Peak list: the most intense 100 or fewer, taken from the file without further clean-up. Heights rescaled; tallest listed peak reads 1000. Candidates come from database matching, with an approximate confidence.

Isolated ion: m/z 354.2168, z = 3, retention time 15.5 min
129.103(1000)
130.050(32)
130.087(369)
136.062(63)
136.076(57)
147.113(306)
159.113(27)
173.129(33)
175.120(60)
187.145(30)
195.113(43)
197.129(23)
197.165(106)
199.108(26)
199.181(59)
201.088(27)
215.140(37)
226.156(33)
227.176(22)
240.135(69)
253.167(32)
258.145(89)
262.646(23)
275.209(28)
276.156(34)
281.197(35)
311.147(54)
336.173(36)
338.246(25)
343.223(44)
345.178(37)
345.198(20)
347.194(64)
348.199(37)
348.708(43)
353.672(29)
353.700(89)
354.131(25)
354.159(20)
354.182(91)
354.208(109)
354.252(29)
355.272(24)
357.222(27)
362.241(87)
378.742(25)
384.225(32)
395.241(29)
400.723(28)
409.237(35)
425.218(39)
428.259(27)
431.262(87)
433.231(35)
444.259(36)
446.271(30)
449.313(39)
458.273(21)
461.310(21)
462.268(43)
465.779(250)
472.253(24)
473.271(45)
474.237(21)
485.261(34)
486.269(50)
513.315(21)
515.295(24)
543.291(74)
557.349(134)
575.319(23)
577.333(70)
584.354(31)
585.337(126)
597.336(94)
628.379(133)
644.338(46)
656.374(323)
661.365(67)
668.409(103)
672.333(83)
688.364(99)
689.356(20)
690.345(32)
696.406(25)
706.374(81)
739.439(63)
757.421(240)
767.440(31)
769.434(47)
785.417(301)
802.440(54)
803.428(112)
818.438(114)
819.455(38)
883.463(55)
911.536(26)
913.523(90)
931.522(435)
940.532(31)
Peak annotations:
147.113	y1 +K
275.209	y2 +K
362.241	y3 +S
577.333	y5 +SQ
706.374	y6 +E
819.455	y7 +L
129.103	y1-18
130.087	y1-17
473.271	y4-17
688.364	y6-18
345.178	y6-17(2+)
802.440	y7-17
338.246	b3-17
Best candidate: KLLESQSKK
Reliability: 99%
Close rivals: none
Molecular formula: C46H85N13O15
Calculated monoisotopic mass: 1059.6288 Da
Share of listed intensity explained: 29%
Backbone bonds with an ion: 6 of 8
Protein's organism: Homo sapiens
Neutral mass: 1059.629 Da
Stretches of unproven order: K1-L2, S5-Q6
Probably co-isolated: KLDRTVAEK, charge 3, m/z 353.88; its peaks: y2 276.156, y3 347.194, b4 513.315, y7 818.438, y8 931.522

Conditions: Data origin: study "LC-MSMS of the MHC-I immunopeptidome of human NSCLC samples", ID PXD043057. The biological material was derived from Homo sapiens. Experimental condition: material: lung tumor tissue; clinical group: non-small cell lung carcinoma; extract: MHC class I immunoprecipitation (W6/32), eluted peptides. Enzyme field: none; sample not digested. The data come from orbitrap.